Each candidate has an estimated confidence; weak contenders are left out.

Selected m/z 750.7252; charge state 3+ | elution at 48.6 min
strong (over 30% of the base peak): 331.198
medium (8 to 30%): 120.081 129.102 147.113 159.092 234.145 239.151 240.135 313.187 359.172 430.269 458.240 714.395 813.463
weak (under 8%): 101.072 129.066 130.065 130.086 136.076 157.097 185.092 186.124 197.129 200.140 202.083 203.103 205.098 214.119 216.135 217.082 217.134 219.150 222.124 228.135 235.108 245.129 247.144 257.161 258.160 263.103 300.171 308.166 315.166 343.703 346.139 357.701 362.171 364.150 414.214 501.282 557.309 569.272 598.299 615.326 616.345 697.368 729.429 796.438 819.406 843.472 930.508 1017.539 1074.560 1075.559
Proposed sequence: KQPFNVVFDTGSSNLWVPSK, 0.99
Modified residues: none
Elemental formula: C104H156N26O30
Calculated monoisotopic mass: 2249.1481 Da
Mass error: +2.5 ppm
Intensity explained: 95%
Order not shown by the fragments: K1-Q2, P3-F4, F8-D9
Marked peaks: {"101.072": "Imm-Q", "120.081": "b2-18^2+", "129.102": "y1-18", "130.086": "y1-17", "147.113": "y1", "157.097": "y3-18^2+", "159.092": "Imm-W", "185.092": "PS internal", "186.124": "NV-28 internal", "197.129": "VP internal", "200.140": "NL-28 internal", "202.083": "SN internal", "214.119": "NV internal", "216.135": "y2-18", "217.082": "DT internal", "217.134": "PF-28 internal", "219.150": "VF-28 internal", "228.135": "NL internal", "234.145": "y2", "235.108": "FD-28 internal", "239.151": "b2-18", "240.135": "b2-17", "245.129": "PF internal", "247.144": "VF internal", "257.161": "b2", "263.103": "FD internal", "300.171": "LW internal", "308.166": "b5^2+", "313.187": "y3-18", "315.166": "SNL internal", "331.198": "y3", "346.139": "FDT-18 internal", "357.701": "b6^2+", "359.172": "PFN internal", "362.171": "VFD internal", "364.150": "FDT internal", "414.214": "NLW internal", "430.269": "y4", "458.240": "PFNV internal", "501.282": "b4", "557.309": "PFNVV internal", "598.299": "b5-17", "615.326": "b5", "616.345": "y5", "697.368": "b6-17", "714.395": "b6", "729.429": "y6", "796.438": "b7-17", "813.463": "b7", "843.472": "y7", "930.508": "y8", "1017.539": "y9", "1074.560": "y10", "1075.559": "b9"}

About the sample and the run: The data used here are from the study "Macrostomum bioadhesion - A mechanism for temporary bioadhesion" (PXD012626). The analysed material came from Macrostomum lignano. Sample conditions: strain: DV1; material: tail tissue; extract: deglycosylated. Enzymatic digestion was performed using Lys-N. Tandem mass spectra were obtained on Q Exactive by means of HCD fragmentation.